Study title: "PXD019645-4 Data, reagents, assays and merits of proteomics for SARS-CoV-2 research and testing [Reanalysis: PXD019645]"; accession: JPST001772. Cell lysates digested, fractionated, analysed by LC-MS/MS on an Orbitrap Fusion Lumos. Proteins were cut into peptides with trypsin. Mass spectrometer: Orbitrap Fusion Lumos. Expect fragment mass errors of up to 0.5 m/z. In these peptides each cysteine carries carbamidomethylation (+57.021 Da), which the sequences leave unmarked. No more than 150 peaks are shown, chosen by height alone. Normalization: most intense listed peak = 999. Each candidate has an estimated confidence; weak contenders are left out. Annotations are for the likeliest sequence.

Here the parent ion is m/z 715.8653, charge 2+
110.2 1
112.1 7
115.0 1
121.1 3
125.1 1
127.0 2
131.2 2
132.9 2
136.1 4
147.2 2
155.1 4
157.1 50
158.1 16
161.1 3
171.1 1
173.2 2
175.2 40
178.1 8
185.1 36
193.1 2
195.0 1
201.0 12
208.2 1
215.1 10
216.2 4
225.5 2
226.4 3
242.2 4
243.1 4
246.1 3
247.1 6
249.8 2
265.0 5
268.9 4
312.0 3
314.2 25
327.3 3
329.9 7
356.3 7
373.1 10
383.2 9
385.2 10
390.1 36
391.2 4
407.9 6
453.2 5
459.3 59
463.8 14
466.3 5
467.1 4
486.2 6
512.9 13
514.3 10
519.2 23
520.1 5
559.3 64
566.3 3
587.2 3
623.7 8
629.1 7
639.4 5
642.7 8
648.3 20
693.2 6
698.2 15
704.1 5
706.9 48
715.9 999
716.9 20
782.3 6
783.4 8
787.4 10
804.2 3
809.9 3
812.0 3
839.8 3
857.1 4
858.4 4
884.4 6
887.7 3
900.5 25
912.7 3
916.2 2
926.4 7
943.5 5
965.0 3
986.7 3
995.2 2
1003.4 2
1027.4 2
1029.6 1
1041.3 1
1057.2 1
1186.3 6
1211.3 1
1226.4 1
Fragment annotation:
mz,ion
175.2,y1+ +R
390.1,y3+ +SQ
519.2,y4+ +E
648.3,y5+ +E
459.3,y7++ +LR
559.3,y9++ +AE
623.7,y10++ +E
185.1,b2+ +AL
314.2,b3+ +E
385.2,b4+ +A
514.3,b5+ +E
783.4,b7+ +LR
629.1,b11++
373.1,y3-NH3+
787.4,y6-NH3+
486.2,a5+
706.9,precursor-H2O++
391.2,y3+ isotope
520.1,y4+ isotope
Candidate peptides:
- ALEAELREESQR: 0.99
Modifications: none | Precursor mass error: -0.1 ppm | Explained intensity: 23% | Order not shown by the fragments: A1-L2, L6-R7, S10-Q11